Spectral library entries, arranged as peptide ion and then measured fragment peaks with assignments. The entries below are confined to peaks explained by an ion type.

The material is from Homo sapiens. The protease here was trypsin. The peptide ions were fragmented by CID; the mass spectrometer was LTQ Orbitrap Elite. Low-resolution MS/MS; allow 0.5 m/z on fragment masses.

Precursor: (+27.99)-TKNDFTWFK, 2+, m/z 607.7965
1) 258.1 <14%> = b2
2) 294.2 <23%> = y2
3) 480.4 <32%> = y3
4) 487.2 <37%> = b4
5) 543.4 <60%> = y8^2
6) 581.3 <28%> = y4
7) 728.4 <100%> = y5
8) 729.4 <28%> = y5+i
9) 843.4 <72%> = y6
10) 844.4 <23%> = y6+i
11) 903.4 <12%> = b7-18
12) 921.4 <9%> = b7
13) 957.4 <82%> = y7
14) 958.5 <27%> = y7+i
Est. probability: 0.85

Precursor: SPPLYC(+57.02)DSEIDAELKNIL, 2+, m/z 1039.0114
1) 800.6 <16%> = y7
2) 915.6 <10%> = y8
3) 947.1 <24%> = y16^2
4) 973.6 <100%> = b17^2
5) 995.8 <18%> = y17^2
6) 1049.6 <13%> = b9
7) 1162.7 <18%> = b10
8) 1244.8 <18%> = y11
9) 1277.6 <31%> = b11
10) 1359.8 <27%> = y12
11) 1477.7 <32%> = b13
Est. probability: 0.99